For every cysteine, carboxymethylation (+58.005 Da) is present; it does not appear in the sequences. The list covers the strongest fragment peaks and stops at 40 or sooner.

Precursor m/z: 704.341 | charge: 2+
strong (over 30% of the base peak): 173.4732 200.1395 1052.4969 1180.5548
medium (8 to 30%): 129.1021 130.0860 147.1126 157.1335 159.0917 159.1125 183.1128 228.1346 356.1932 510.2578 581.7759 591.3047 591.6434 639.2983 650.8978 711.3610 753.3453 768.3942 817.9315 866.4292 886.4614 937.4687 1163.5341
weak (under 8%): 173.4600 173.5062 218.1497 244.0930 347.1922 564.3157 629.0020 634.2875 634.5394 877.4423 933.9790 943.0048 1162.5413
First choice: NIQDALNEYEAK
Confidence: almost certain, 99%
Modifications: none
Chemical formula: C60H94N16O23
Intensity explained: 60%
Cleavages seen: 10 of 11
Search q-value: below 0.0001
Neutral mass: 1406.667 Da
Residues the ladder does not order: N1-I2
Peak identities: [(129.1021, "y(1)-18"), (130.0860, "y(1)-17"), (147.1126, "y(1)"), (200.1395, "a(2)"), (218.1497, "y(2)"), (228.1346, "b(2)"), (244.0930, "int QD"), (347.1922, "y(3)"), (356.1932, "b(3)"), (510.2578, "y(4)"), (581.7759, "y(10)-18^2"), (639.2983, "y(5)"), (753.3453, "y(6)"), (866.4292, "y(7)"), (937.4687, "y(8)"), (1052.4969, "y(9)"), (1162.5413, "y(10)-18"), (1163.5341, "y(10)-17"), (1180.5548, "y(10)")]

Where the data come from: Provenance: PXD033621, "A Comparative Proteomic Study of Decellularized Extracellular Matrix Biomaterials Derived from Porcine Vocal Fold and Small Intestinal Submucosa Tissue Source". The sample comes from Sus scrofa. The study compares the proteomes of decellularized extracellular matrix (dECM) biomaterials from two porcine tissue sources. Native vocal fold tissue, vocal fold dECM, and a commercial small intestinal submucosa dECM were each analysed in six runs. The sample: material: vocal fold; treatment: decellularized. The protease used was trypsin. Instrument used: Orbitrap Fusion.